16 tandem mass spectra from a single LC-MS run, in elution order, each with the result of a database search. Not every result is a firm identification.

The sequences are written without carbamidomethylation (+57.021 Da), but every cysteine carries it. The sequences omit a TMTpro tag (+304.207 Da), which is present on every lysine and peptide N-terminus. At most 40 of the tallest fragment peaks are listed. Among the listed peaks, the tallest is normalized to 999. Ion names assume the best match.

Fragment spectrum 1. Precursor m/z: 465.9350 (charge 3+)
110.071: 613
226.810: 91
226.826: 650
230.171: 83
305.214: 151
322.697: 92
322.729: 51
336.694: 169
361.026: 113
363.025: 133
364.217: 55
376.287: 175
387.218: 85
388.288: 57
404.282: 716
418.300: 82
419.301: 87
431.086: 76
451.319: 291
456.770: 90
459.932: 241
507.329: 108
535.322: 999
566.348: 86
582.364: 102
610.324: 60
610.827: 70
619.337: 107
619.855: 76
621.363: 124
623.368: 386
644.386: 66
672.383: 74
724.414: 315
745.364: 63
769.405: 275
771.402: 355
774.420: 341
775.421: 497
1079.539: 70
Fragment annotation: {"451.319": "y(1) +K", "566.348": "y(2) +D", "623.368": "y(3) +G", "724.414": "y(4) +T", "404.282": "b(1) +V", "535.322": "b(2) +M", "672.383": "b(3) +H", "336.694": "b(3)++", "387.218": "b(4)++ +T", "376.287": "a(1)", "507.329": "a(2)", "644.386": "a(3)", "459.932": "precursor-H2O+++", "110.071": "imm. H", "305.214": "tag ion"}
Match: VMHTGDK
Confidence: 99%
Close rivals: nothing close
Mods: only the fixed ones | Error: -0.4 ppm | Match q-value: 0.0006 | Stretches of unproven order: none

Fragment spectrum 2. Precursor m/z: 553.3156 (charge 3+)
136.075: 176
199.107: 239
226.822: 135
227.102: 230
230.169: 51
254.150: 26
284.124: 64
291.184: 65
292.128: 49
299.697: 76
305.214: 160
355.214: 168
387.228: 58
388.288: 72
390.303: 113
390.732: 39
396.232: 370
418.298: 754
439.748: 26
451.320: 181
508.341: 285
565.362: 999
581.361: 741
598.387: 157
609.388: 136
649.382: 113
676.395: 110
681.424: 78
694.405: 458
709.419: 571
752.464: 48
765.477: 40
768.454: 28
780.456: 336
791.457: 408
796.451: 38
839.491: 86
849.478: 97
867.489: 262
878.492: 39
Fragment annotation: {"451.320": "y(1) +K", "508.341": "y(2) +G", "565.362": "y(3) +G", "694.405": "y(4) +E", "791.457": "y(5) +P", "396.232": "y(5)++", "878.492": "y(6) +S", "439.748": "y(6)++", "418.298": "b(1) +L", "581.361": "b(2) +Y", "709.419": "b(3) +Q", "780.456": "b(4) +A", "867.489": "b(5) +S", "676.395": "y(4)-H2O", "387.228": "y(5)-H2O++", "849.478": "b(5)-H2O", "390.303": "a(1)", "681.424": "a(3)", "752.464": "a(4)", "839.491": "a(5)", "199.107": "internal PE-CO", "227.102": "internal PE", "284.124": "internal PEG", "292.128": "internal YQ", "136.075": "imm. Y", "305.214": "tag ion"}
Match: LYQASPEGGK
Confidence: 99%
Close rivals: nothing close
Mods: only the fixed ones | Error: -5.0 ppm | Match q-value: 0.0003 | Stretches of unproven order: none

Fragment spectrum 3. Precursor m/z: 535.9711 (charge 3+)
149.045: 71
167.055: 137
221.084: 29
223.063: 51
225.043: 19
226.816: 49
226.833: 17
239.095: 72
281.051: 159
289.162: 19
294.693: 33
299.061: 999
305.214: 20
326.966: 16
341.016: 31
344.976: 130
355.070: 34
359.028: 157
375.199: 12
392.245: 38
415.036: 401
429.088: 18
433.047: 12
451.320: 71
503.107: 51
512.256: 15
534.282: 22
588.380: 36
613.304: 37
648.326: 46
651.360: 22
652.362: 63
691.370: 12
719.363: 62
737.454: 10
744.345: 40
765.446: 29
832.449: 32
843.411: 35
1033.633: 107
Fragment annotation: {"451.320": "y(1) +K", "588.380": "y(2) +H", "294.693": "y(2)++", "534.282": "b(3) +GGD", "648.326": "b(4) +N", "719.363": "b(5) +A", "832.449": "b(6) +L", "691.370": "a(5)", "305.214": "tag ion"}
Match: GGDNALWHK
Confidence: 90%
Close rivals: nothing close
Mods: only the fixed ones | Error: -0.3 ppm | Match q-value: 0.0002 | Stretches of unproven order: G1-D3
Probable co-eluting peptide: SPYIVMTHAER (3+, m/z 536.62): y(3) 375.199, y(4) 512.256, y(5) 613.304, b(3) 652.362, y(6) 744.345, b(4) 765.446, y(7) 843.411

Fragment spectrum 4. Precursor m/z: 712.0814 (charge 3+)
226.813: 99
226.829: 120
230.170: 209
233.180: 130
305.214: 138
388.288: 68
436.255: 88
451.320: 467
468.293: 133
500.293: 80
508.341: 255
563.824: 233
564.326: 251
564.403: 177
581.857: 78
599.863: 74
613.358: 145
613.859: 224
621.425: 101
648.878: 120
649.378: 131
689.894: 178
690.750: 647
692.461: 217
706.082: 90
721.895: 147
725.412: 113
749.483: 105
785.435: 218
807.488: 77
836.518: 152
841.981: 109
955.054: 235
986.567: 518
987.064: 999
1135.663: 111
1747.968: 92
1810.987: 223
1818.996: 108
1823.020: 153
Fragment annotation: {"451.320": "y(1) +K", "508.341": "y(2) +G", "621.425": "y(3) +L", "692.461": "y(4) +A", "807.488": "y(5) +D", "1135.663": "y(8) +LNT", "500.293": "b(3)++ +M[Oxidation]KD", "613.859": "b(5)++ +LN", "721.895": "b(7)++ +TD", "690.750": "precursor-CH4SO+++", "706.082": "precursor-H2O+++", "305.214": "tag ion"}
Match: M[Oxidation]KDLNTDALGK
Confidence: 99%
Close rivals: nothing close
Mods: oxidation on M1 | Error: -2.9 ppm | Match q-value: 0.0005 | Stretches of unproven order: M1-D3, L4-N5

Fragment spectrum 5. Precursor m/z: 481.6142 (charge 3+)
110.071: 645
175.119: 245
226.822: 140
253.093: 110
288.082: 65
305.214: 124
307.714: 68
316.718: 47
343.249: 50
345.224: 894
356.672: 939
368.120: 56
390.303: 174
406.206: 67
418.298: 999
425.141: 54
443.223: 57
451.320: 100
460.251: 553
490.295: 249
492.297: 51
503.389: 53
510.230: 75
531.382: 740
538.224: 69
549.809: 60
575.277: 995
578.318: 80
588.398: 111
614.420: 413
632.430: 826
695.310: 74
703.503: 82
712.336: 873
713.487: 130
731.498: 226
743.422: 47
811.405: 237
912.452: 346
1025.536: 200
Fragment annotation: {"175.119": "y(1) +R", "345.224": "y(3) +GI", "460.251": "y(4) +D", "575.277": "y(5) +D", "712.336": "y(6) +H", "356.672": "y(6)++", "811.405": "y(7) +V", "406.206": "y(7)++", "912.452": "y(8) +T", "1025.536": "y(9) +I", "418.298": "b(1) +L", "531.382": "b(2) +I", "632.430": "b(3) +T", "731.498": "b(4) +V", "492.297": "b(6)++ +HD", "549.809": "b(7)++ +D", "578.318": "b(8)++ +G", "443.223": "y(4)-NH3", "695.310": "y(6)-NH3", "614.420": "b(3)-H2O", "713.487": "b(4)-H2O", "390.303": "a(1)", "503.389": "a(2)", "703.503": "a(4)", "253.093": "internal HD", "288.082": "internal DDG", "368.120": "internal HDD", "425.141": "internal HDDG", "110.071": "imm. H", "305.214": "tag ion"}
Match: LITVHDDGIR
Confidence: 99%
Close rivals: nothing close
Mods: only the fixed ones | Error: -0.4 ppm | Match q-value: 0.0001 | Stretches of unproven order: none

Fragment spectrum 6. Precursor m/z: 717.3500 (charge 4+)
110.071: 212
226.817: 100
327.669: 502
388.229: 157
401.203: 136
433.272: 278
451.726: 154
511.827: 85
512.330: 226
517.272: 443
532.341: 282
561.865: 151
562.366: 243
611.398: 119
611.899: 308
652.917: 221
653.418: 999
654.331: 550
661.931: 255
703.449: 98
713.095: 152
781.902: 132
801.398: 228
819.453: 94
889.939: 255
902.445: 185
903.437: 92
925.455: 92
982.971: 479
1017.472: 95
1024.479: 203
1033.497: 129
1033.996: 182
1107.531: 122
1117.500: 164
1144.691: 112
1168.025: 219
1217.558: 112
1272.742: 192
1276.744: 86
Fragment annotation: {"388.229": "y(3) +NVR", "517.272": "y(4) +E", "654.331": "y(5) +H", "327.669": "y(5)++", "801.398": "y(6) +F", "401.203": "y(6)++", "902.445": "y(7) +T", "451.726": "y(7)++", "1017.472": "y(8) +D", "1217.558": "y(10) +EA", "1117.500": "y(19)++", "1168.025": "y(20)++ +T", "433.272": "b(2) +GA", "532.341": "b(3) +V", "819.453": "b(6) +TGE", "781.902": "b(12)++", "889.939": "b(14)++ +SE", "925.455": "b(15)++ +A", "982.971": "b(16)++ +D", "1033.497": "b(17)++ +T", "713.095": "precursor-NH3++++", "110.071": "imm. H", "1033.996": "b(17)++ 13C"}
Match: GAVTGETEDRIESEADTFHENVR
Confidence: 99%
Close rivals: nothing close
Mods: only the fixed ones | Error: +0.3 ppm | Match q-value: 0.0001 | Stretches of unproven order: G1-A2, G5-E6, T7-E12, N21-R23

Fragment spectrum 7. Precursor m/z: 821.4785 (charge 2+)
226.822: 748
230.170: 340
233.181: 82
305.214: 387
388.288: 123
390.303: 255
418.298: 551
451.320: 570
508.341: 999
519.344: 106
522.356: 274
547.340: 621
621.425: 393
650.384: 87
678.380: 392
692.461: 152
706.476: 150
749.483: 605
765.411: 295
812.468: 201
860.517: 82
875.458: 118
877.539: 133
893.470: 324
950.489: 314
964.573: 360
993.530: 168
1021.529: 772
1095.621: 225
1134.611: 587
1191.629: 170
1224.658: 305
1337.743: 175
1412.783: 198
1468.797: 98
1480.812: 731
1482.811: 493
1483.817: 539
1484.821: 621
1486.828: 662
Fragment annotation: {"451.320": "y(1) +K", "508.341": "y(2) +G", "621.425": "y(3) +I", "692.461": "y(4) +A", "749.483": "y(5) +G", "877.539": "y(6) +Q", "964.573": "y(7) +S", "1095.621": "y(8) +M", "1224.658": "y(9) +E", "418.298": "b(1) +L", "547.340": "b(2) +E", "678.380": "b(3) +M", "765.411": "b(4) +S", "893.470": "b(5) +Q", "950.489": "b(6) +G", "1021.529": "b(7) +A", "1134.611": "b(8) +I", "1191.629": "b(9) +G", "860.517": "y(6)-NH3", "875.458": "b(5)-H2O", "390.303": "a(1)", "519.344": "a(2)", "650.384": "a(3)", "993.530": "a(7)", "812.468": "precursor-H2O++", "305.214": "tag ion"}
Match: LEMSQGAIGK
Confidence: 99%
Close rivals: nothing close
Mods: only the fixed ones | Error: +0.5 ppm | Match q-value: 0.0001 | Stretches of unproven order: none

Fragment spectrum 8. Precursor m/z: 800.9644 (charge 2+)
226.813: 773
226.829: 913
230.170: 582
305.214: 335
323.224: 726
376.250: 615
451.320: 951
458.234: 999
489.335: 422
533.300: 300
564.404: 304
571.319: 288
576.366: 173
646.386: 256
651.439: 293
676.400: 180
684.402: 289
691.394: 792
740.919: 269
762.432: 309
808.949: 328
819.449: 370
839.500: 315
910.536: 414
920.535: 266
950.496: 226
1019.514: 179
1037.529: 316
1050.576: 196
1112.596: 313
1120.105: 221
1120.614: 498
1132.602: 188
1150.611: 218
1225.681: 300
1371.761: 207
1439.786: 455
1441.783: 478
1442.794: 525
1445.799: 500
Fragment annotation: {"451.320": "y(1) +K", "564.404": "y(2) +I", "651.439": "y(3) +S", "839.500": "y(5) +GM", "910.536": "y(6) +A", "1112.596": "y(8) +SD", "1225.681": "y(9) +L", "376.250": "b(1) +A", "489.335": "b(2) +L", "576.366": "b(3) +S", "691.394": "b(4) +D", "762.432": "b(5) +A", "819.449": "b(6) +G", "950.496": "b(7) +M", "1037.529": "b(8) +S", "1150.611": "b(9) +I", "1019.514": "b(8)-H2O", "1132.602": "b(9)-H2O", "305.214": "tag ion"}
Match: ALSDAGMSIK
Confidence: 99%
Close rivals: nothing close
Mods: only the fixed ones | Error: -0.5 ppm | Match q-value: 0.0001 | Stretches of unproven order: none

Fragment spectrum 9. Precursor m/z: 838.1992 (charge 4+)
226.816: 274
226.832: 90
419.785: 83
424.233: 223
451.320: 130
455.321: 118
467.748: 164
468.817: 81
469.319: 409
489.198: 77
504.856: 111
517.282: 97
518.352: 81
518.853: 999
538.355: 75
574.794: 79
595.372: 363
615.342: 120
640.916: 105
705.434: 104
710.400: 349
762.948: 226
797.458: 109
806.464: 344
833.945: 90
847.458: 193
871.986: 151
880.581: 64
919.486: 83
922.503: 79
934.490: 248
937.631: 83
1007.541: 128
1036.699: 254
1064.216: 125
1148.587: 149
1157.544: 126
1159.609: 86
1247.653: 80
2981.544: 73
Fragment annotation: {"451.320": "y(1) +K", "538.355": "y(2) +S", "595.372": "y(3) +G", "710.400": "y(4) +D", "847.458": "y(5) +H", "424.233": "y(5)++", "934.490": "y(6) +S", "467.748": "y(6)++", "517.282": "y(7)++ +V", "1148.587": "y(8) +D", "574.794": "y(8)++", "1247.653": "y(9) +V", "1157.544": "y(19)++", "419.785": "b(2)++ +KT", "937.631": "b(3) +V", "469.319": "b(3)++", "1036.699": "b(4) +V", "518.853": "b(4)++", "640.916": "b(6)++ +PF", "705.434": "b(7)++ +E", "762.948": "b(8)++ +D", "806.464": "b(9)++ +S", "871.986": "b(10)++ +M", "922.503": "b(11)++ +T", "797.458": "b(9)-H2O++", "1007.541": "b(13)-H2O++", "833.945": "precursor-NH3++++", "489.198": "internal PFED"}
Match: KTVVPFEDSMTSTAVDVSHDGSK
Confidence: 99%
Close rivals: nothing close
Mods: only the fixed ones | Error: -0.5 ppm | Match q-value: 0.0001 | Stretches of unproven order: K1-T2, P5-F6, S12-A14

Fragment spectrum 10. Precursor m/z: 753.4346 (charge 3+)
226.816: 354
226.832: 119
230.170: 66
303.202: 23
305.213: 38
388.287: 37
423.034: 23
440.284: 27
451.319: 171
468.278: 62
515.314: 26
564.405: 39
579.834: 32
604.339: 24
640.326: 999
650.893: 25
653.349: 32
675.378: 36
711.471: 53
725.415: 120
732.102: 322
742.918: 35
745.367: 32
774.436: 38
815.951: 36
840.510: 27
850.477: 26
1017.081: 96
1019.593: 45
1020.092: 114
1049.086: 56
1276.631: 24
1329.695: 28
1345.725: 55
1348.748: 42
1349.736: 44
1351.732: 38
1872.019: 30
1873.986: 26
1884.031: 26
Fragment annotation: {"451.319": "y(1) +K", "564.405": "y(2) +L", "711.471": "y(3) +F", "840.510": "y(4) +E", "468.278": "b(1) +Y", "515.314": "b(3)++ +EK", "579.834": "b(4)++ +E", "653.349": "b(5)++ +M[Oxidation]", "440.284": "a(1)", "732.102": "precursor-CH4SO+++", "305.213": "tag ion"}
Match: YEKEM[Oxidation]IEFLK
Confidence: 90%
Close rivals: nothing close
Mods: oxidation on M5 | Error: -1.3 ppm | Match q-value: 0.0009 | Stretches of unproven order: E2-K3

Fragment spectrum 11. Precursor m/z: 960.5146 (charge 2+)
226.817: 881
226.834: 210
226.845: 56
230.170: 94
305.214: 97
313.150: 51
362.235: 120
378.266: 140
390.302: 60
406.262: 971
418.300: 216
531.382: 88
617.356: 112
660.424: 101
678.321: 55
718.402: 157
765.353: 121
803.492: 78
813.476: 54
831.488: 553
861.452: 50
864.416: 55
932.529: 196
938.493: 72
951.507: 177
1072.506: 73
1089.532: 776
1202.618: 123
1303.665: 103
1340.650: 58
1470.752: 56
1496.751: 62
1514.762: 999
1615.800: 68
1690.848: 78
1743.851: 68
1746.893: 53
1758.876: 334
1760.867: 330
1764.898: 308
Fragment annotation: {"678.321": "y(6)", "765.353": "y(7) +S", "864.416": "y(8) +V", "1089.532": "y(10) +PQ", "1202.618": "y(11) +L", "1303.665": "y(12) +T", "1514.762": "y(14) +PN", "406.262": "b(1) +T", "617.356": "b(3) +PN", "718.402": "b(4) +T", "831.488": "b(5) +L", "1072.506": "y(10)-NH3", "1496.751": "y(14)-H2O", "813.476": "b(5)-H2O", "378.266": "a(1)", "803.492": "a(5)", "951.507": "precursor-H2O++", "313.150": "internal PNT", "305.214": "tag ion"}
Match: TPNTLPQVSSLMGDR
Confidence: 99%
Close rivals: nothing close
Mods: only the fixed ones | Error: +2.1 ppm | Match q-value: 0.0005 | Stretches of unproven order: P2-N3, P6-Q7, S10-R15

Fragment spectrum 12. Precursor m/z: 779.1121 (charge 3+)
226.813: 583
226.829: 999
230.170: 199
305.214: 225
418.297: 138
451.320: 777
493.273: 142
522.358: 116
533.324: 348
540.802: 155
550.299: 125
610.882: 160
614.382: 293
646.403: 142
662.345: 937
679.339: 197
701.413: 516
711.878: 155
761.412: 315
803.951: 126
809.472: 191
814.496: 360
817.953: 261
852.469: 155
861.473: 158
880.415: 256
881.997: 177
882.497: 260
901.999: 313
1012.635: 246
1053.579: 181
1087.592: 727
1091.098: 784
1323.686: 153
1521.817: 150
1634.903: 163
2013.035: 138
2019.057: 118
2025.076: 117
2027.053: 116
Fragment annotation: {"451.320": "y(1) +K", "614.382": "y(2) +Y", "701.413": "y(3) +S", "814.496": "y(4) +L", "1012.635": "y(6) +VV", "901.999": "y(12)++", "418.297": "b(1) +L", "533.324": "b(2) +D", "646.403": "b(3) +L", "809.472": "b(4) +Y", "540.802": "b(6)++ +RD", "1323.686": "b(8) +QD", "662.345": "b(8)++", "711.878": "b(9)++ +V", "1521.817": "b(10) +V", "761.412": "b(10)++", "1634.903": "b(11) +L", "817.953": "b(11)++", "861.473": "b(12)++ +S", "852.469": "b(12)-H2O++", "305.214": "tag ion"}
Match: LDLYRDQDVVLSYK
Confidence: 99%
Close rivals: nothing close
Mods: only the fixed ones | Error: +2.8 ppm | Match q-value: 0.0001 | Stretches of unproven order: R5-D6, Q7-D8

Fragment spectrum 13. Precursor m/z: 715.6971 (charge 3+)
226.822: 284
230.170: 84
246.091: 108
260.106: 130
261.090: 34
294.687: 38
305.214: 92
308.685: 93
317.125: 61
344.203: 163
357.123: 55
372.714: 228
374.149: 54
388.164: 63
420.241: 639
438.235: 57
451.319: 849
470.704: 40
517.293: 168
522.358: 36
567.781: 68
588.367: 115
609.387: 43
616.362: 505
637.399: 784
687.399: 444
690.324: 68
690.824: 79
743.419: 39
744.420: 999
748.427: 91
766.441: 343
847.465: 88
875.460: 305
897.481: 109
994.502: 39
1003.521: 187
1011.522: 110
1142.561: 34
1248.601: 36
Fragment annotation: {"451.319": "y(1) +K", "637.399": "y(2) +W", "766.441": "y(3) +E", "897.481": "y(4) +M", "1011.522": "y(5) +N", "1142.561": "y(6) +M", "420.241": "b(1) +D", "517.293": "b(2) +P", "616.362": "b(3) +V", "687.399": "b(4) +A", "744.420": "b(5) +G", "875.460": "b(6) +M", "1003.521": "b(7) +Q", "1248.601": "b(9) +MN", "748.427": "y(3)-H2O", "994.502": "y(5)-NH3", "588.367": "a(3)", "847.465": "a(6)", "246.091": "internal MN", "260.106": "internal MQ", "261.090": "internal ME", "317.125": "internal GMQ", "374.149": "internal QMN", "388.164": "internal AGMQ", "305.214": "tag ion"}
Match: DPVAGMQMNMEWK
Confidence: 99%
Close rivals: nothing close
Mods: only the fixed ones | Error: -0.9 ppm | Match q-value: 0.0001 | Stretches of unproven order: none

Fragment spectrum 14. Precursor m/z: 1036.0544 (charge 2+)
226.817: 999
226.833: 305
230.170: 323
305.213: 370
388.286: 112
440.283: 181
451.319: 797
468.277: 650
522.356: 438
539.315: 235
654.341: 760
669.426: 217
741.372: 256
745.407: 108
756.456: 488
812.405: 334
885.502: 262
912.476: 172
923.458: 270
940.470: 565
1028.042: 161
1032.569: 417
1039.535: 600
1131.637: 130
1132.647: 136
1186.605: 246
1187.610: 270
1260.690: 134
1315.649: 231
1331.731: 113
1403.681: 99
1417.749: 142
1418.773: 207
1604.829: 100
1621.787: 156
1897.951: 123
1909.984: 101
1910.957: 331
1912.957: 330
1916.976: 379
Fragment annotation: {"451.319": "y(1) +K", "522.356": "y(2) +A", "669.426": "y(3) +F", "756.456": "y(4) +S", "885.502": "y(5) +E", "1032.569": "y(6) +F", "1131.637": "y(7) +V", "468.277": "b(1) +Y", "539.315": "b(2) +A", "654.341": "b(3) +D", "741.372": "b(4) +S", "812.405": "b(5) +A", "940.470": "b(6) +Q", "1039.535": "b(7) +V", "1186.605": "b(8) +F", "1315.649": "b(9) +E", "440.283": "a(1)", "912.476": "a(6)", "305.213": "tag ion", "1132.647": "y(7) 13C", "1187.610": "b(8) 13C"}
Match: YADSAQVFESFAK
Confidence: 99%
Close rivals: nothing close
Mods: only the fixed ones | Error: +1.1 ppm | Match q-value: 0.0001 | Stretches of unproven order: none

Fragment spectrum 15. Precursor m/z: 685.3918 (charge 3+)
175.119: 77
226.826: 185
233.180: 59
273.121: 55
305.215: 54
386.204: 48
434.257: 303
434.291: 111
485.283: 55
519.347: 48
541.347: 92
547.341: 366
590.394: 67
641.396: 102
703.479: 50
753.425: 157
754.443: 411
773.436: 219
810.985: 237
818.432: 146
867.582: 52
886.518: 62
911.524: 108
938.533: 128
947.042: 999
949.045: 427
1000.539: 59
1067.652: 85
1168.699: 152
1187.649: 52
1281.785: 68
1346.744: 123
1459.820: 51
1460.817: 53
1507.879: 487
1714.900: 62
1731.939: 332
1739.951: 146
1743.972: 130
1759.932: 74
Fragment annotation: {"175.119": "y(1) +R", "541.347": "y(5)", "753.425": "y(7) +PD", "818.432": "b(6)", "1000.539": "b(8)-H2O", "305.215": "tag ion"}
Match: VNAGGDLSVALPDGLVPR
Confidence: 60%
Close rivals: nothing close
Probable co-eluting peptide: ELPELTAEFIKR (3+, m/z 685.41): b(2) 547.341, b(4) 773.436, b(5) 886.518, y(6) 1067.652, y(7) 1168.699, b(8) 1187.649, y(8) 1281.785, y(10) 1507.879

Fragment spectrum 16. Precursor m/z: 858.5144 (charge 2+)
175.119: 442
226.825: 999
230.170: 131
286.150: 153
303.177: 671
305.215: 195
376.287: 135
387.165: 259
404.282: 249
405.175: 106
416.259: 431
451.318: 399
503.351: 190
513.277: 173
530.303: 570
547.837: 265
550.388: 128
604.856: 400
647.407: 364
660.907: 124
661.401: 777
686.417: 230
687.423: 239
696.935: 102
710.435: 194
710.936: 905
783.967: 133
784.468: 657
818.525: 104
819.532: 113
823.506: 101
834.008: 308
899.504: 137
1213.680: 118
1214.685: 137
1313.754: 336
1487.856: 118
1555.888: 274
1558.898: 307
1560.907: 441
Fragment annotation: {"175.119": "y(1) +R", "686.417": "y(6)", "1213.680": "y(11)", "404.282": "b(1) +V", "503.351": "b(2) +V", "818.525": "b(5) +TTL", "376.287": "a(1)", "305.215": "tag ion", "1214.685": "y(11) 13C"}
Match: VVTTLPDIAEVVR
Confidence: 90%
Close rivals: nothing close
Mods: only the fixed ones | Error: -0.7 ppm | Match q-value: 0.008 | Stretches of unproven order: T3-L5, P6-D7, I8-V12

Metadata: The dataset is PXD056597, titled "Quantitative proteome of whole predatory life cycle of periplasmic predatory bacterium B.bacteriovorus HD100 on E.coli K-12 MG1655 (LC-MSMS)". Source organism: Bdellovibrio bacteriovorus HD100. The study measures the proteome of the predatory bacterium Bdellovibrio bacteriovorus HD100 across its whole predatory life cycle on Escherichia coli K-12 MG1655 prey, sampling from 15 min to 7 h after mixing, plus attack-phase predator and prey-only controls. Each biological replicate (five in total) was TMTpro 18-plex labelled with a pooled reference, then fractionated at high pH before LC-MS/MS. The sample: strain: HD100 and K-12 MG1655; material: cell pellet; genotype: wild type; medium: Ca/HEPES buffer. Proteins were subjected to digestion with trypsin. Instrument used: Orbitrap Fusion Lumos.